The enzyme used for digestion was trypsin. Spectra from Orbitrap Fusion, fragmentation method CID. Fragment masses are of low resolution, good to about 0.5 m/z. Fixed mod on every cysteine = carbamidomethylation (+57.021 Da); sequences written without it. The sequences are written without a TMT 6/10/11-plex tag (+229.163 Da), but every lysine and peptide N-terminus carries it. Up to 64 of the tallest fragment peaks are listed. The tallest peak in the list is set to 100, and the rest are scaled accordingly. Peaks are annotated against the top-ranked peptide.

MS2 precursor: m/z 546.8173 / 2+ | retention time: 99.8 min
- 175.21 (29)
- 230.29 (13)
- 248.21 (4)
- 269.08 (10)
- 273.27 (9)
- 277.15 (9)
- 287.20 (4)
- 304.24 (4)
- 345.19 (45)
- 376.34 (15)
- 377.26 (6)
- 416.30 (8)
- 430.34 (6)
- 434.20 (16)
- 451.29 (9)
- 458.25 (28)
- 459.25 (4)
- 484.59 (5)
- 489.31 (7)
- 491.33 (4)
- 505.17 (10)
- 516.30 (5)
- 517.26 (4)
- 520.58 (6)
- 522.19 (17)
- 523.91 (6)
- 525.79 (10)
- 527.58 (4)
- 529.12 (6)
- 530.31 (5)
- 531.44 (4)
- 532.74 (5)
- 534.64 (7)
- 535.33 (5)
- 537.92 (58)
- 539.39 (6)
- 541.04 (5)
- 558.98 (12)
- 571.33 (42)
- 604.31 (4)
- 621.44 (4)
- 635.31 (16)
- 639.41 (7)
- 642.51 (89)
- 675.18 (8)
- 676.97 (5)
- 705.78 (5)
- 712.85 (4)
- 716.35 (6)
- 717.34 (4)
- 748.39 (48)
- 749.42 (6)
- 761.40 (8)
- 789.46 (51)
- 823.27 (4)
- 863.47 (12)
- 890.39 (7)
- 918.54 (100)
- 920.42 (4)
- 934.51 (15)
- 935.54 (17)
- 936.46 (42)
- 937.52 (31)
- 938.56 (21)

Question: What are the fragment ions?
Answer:
175.21,y1 +R
304.24,y2 +E
451.29,y3 +F
522.19,y4 +A
635.31,y5 +L
748.39,y6 +L
345.19,b1 +D
458.25,b2 +L
571.33,b3 +L
642.51,b4 +A
789.46,b5 +F
918.54,b6 +E
287.20,y2-17
434.20,y3-17
505.17,y4-17
430.34,a2
537.92,precursor-18^2
459.25,b2 isotope
749.42,y6 isotope

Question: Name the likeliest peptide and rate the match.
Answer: DLLAFER (prob. 0.99)